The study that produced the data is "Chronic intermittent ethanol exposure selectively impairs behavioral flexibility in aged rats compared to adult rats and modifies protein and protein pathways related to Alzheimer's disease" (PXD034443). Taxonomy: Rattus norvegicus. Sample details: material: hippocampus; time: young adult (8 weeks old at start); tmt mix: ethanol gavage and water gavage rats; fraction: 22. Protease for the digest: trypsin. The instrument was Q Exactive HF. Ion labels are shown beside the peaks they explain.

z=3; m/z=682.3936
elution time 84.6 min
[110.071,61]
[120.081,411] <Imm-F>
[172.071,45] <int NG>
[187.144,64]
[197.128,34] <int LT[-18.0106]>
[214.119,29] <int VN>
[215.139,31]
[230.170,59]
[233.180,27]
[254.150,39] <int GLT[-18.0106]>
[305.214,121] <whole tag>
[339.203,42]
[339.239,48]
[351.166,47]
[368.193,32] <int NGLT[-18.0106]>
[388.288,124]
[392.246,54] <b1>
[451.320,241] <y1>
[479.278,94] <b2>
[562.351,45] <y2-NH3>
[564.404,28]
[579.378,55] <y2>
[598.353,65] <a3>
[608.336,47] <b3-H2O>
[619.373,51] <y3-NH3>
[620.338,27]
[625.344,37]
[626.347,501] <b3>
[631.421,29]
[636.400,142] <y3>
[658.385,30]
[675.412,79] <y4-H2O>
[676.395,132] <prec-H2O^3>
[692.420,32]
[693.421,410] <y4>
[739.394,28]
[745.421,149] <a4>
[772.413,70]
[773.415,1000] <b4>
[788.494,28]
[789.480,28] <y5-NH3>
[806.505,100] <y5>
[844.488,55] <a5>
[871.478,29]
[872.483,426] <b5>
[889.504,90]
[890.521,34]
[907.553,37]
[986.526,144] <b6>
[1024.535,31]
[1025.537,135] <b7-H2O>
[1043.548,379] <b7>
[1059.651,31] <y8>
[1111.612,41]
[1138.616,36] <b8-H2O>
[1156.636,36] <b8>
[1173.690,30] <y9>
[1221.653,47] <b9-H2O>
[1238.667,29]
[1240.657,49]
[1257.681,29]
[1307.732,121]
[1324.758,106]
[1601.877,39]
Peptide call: [+304.2071]-SSFFVNGLT[-18.0106]LGGQK[+304.2071] (fair)
Measured neutral mass: 2044.159 Da